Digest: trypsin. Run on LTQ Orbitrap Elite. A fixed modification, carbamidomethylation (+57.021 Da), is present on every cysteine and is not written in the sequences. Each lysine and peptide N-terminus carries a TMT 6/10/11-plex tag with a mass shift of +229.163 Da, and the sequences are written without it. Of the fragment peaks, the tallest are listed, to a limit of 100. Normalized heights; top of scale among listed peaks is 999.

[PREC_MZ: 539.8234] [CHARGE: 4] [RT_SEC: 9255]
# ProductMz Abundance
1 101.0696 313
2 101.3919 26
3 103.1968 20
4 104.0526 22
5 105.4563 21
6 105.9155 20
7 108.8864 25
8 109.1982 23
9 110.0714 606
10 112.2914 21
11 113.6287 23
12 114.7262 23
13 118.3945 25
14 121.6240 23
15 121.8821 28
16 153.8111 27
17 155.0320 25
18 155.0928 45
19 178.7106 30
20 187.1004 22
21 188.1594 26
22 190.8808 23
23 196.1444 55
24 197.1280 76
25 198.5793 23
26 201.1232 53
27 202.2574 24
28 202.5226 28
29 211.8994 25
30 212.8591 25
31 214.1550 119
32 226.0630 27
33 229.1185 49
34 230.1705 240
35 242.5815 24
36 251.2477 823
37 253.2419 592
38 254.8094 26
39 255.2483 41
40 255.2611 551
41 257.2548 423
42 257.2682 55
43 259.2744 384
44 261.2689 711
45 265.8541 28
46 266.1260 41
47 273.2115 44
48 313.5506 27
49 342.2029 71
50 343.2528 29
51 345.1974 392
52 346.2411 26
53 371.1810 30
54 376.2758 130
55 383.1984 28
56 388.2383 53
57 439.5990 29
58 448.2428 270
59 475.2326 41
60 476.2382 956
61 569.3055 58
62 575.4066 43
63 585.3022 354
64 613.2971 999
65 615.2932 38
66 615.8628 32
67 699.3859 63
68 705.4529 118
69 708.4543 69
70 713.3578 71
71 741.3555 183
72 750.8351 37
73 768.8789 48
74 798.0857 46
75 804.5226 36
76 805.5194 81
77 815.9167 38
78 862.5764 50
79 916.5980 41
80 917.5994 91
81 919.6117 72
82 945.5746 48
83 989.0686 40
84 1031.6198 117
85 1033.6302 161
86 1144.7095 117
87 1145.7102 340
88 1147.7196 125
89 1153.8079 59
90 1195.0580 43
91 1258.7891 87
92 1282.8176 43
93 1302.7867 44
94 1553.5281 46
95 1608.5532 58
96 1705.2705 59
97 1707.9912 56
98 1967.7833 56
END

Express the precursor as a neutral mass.
It comes to 2155.264 Da, via (m/z − 1.00728) × 4.

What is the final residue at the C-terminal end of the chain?
Residue: lysine (K).

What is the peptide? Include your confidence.
DMHQILDLVEKK
Reliability: 0.99

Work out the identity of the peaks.
imm. Q (101.07); imm. M (104.05); imm. H (110.07); whole tag (230.17); int. ILD (342.20); b1 (345.20); b4(2+) (371.18); y1 (376.28); a2 (448.24); b2 (476.24); a3 (585.30); b3 (613.30); a4 (713.36); b4 (741.36); y3 (862.58)

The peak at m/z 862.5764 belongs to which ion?
m/z 862.5764, ion y3, the last 3 residues (EKK), charge 1+.

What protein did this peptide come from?
Tryptophan--tRNA ligase, cytoplasmic (MGAL_10B021588, A0A8B6CDT5), residues 83 to 94.